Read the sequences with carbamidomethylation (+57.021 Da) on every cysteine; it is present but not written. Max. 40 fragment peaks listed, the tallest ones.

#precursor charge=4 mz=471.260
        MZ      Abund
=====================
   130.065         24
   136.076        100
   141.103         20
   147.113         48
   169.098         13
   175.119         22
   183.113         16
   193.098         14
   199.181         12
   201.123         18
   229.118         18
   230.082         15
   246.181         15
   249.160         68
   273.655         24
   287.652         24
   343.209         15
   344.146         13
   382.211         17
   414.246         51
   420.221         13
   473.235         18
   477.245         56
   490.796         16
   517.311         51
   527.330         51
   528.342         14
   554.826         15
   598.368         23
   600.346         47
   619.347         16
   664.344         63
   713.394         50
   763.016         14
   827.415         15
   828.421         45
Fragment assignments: 147.113 = y1 +K | 246.181 = y2 +V | 490.796 = y9++ | 554.826 = y11++ +GA | 619.347 = y12++ +E | 477.245 = b5 | 287.652 = b6++ +P | 517.311 = y10-H2O++ | 169.098 = b2-NH3 | 420.221 = int(KGYA) | 136.076 = immonium Y
Top candidate: GKGYAPAEGAADKLHAVVK [0.90]
Theoretical neutral mass: 1881.0108 Da; Backbone bonds with an ion: 7 of 18; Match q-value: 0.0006; Protein: 1-deoxy-D-xylulose-5-phosphate synthase (dxs, B8GXC4); Neutral mass: 1881.011 Da; Order not shown by the fragments: G1-A5, G9-A10, A11-V17

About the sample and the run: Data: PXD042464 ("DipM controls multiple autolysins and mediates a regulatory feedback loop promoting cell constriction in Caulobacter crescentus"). The biological source of the sample is Caulobacter vibrioides. The study maps protein interaction partners of the cell-division regulator DipM and its autolysin targets in Caulobacter crescentus by crosslinking co-immunoprecipitation and mass spectrometry. These runs belong to the SdpA-FLAG bait experiment, in which the FLAG-tagged lytic transglycosylase SdpA is compared with an untagged SdpA control strain. Formaldehyde-crosslinked cells grown in M2G with xylose were lysed (French press, Triton X-100), anti-FLAG magnetic bead pull-down, on-bead trypsin digestion, C18 cleanup, LC-MS/MS on Q Exactive Plus. Sample details: strain: NA1000 derivative; material: cells; extract: anti-FLAG co-immunoprecipitation after formaldehyde crosslinking. The protein sample was treated with trypsin for digestion. Acquired on Q Exactive Plus with HCD.